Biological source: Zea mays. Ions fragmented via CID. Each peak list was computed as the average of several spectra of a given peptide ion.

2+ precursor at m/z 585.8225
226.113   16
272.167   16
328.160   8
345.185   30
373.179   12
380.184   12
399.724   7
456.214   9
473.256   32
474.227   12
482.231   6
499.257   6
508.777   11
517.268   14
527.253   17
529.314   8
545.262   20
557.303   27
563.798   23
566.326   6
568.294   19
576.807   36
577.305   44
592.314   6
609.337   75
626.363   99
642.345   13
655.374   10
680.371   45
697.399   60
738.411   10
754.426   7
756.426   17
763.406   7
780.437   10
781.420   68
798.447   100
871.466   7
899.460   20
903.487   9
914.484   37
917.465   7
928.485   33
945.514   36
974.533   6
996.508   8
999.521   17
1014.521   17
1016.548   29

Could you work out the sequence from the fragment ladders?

Neutral precursor mass: 1169.630 Da, from m/z 585.8225 at charge 2+.

y ladder as read from the C-terminus, with water plus a proton (19.018) as the base:
y2 272.167: +253.149 = a gap that may be P + R (this step gives no order)
y4 529.314: +257.147 = a gap that may be E + K, or R + T (this step gives no order)
y5 626.363: +97.049 = P
y6 697.399: +71.036 = A
y7 798.447: +101.048 = T
y8 945.514: +147.067 = F
y9 1016.548: +71.034 = A
Taking the last y ion from MH+ leaves 154.09 = a gap that may be G + P (this step gives no order)

Start at 1.007 (a proton) and follow the b series from the N-terminus:
b ion 226.113: +225.106 = a gap that may be P + Q (this step gives no order)
b ion 373.179: +147.066 = F
b ion 474.227: +101.048 = T
b ion 545.262: +71.035 = A
b ion 899.460: +354.198 = a stretch that the mass alone does not identify
b ion 996.508: +97.048 = P
From the end of the b ladder to the whole peptide (MH+, less water): 156.12 = R

So far the sequence reads [154.09]AFTAP[257.147]PR, with masses in place of the unread parts.

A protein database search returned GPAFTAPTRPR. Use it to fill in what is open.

154.09 Da is GP, whose residues add up to 154.074.
257.147 Da is TR, whose residues add up to 257.149.
Total: 1169.631 Da calculated, 1169.630 Da from the precursor.

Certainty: almost certain, 99%
Fragment annotation: 798.45 y7; 626.36 y5; 609.34 y5-NH3; 781.42 y7-NH3; 697.40 y6; 680.37 y6-NH3; 577.31 prec-NH3++; 945.51 y8; 576.81 prec-H2O++; 928.49 y8-NH3; 473.26 y8++; 345.19 a4; 1016.55 y9; 557.30 y10++; 545.26 b6; 899.46 b9; 527.25 b6-H2O; 999.52 y9-NH3; 226.11 b3; 272.17 y2; 517.27 a6; 373.18 b4; 474.23 b5; 508.78 y9++; 780.44 y7-H2O; 456.21 b5-H2O; 529.31 y4; 996.51 b10; 399.72 y7++; 871.47 a9